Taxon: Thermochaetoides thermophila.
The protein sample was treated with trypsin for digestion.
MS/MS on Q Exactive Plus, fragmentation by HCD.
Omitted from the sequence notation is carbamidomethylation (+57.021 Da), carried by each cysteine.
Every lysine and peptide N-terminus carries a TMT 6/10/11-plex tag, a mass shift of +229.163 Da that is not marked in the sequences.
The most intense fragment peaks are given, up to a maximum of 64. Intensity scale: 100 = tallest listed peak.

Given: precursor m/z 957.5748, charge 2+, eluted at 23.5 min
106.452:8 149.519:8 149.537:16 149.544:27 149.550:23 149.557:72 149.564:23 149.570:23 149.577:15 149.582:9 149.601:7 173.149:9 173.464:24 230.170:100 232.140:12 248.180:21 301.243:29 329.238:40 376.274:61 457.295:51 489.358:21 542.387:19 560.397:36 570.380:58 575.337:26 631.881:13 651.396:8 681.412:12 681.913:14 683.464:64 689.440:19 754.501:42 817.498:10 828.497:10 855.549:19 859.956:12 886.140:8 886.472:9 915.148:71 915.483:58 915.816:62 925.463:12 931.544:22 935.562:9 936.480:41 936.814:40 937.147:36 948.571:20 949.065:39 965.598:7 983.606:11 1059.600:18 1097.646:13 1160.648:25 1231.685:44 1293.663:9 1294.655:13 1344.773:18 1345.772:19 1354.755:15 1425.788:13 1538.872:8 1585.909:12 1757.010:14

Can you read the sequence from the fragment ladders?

Precursor at m/z 957.5748 and 2+, hence neutral mass 1913.135 Da.

y ladder, read from the C-terminal end, beginning with water plus a proton (19.018):
y1 376.274: +357.256 = K(+229.16)
y2 489.358: +113.084 = L/I
y3 560.397: +71.039 = A
y4 689.440: +129.043 = E
y5 817.498: +128.058 = Q
y6 931.544: +114.046 = N
y7 1059.600: +128.056 = Q
y8 1160.648: +101.048 = T
y9 1231.685: +71.037 = A
y10 1344.773: +113.088 = L/I
y12 1585.909: +241.136 = tentatively L/I + Q, order unknown
From the last y ion to the whole peptide (MH+): 328.23 = V with the terminal +229.16

b series, N-terminal residue first, counted from a proton (1.007):
b1 329.238: +328.231 = V with the terminal +229.16
b2 457.295: +128.057 = Q
b3 570.380: +113.085 = L/I
b4 683.464: +113.084 = L/I
b5 754.501: +71.037 = A
b6 855.549: +101.048 = T
b7 983.606: +128.057 = Q
b8 1097.646: +114.040 = N
b10 1354.755: +257.109 = tentatively A + W, or E + Q, order unknown
b11 1425.788: +71.033 = A
b12 1538.872: +113.084 = L/I
Gap between the last b ion and the whole peptide (MH+, less water): 357.26 = K(+229.16)

Spectrum assigned to VQLLATQNQEALK (calc. 1913.135 Da). Caveat: nothing in these steps tells L from I.

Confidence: firm, 99%
Peak annotations: 230.170 [intact tag], 683.464 [b4], 376.274 [y1], 570.380 [b3], 457.295 [b2], 1231.685 [y9], 754.501 [b5], 329.238 [b1], 949.065 [prec-NH3^2], 560.397 [y3], 301.243 [a1], 1160.648 [y8], 931.544 [y6], 489.358 [y2], 948.571 [prec-H2O^2], 1345.772 [y10+i], 689.440 [y4], 855.549 [b6], 542.387 [a3], 1059.600 [y7], 1344.773 [y10], 1354.755 [b10], 1425.788 [b11], 1097.646 [b8], 1585.909 [y12], 983.606 [b7], 817.498 [y5], 1538.872 [b12], 965.598 [b7-H2O]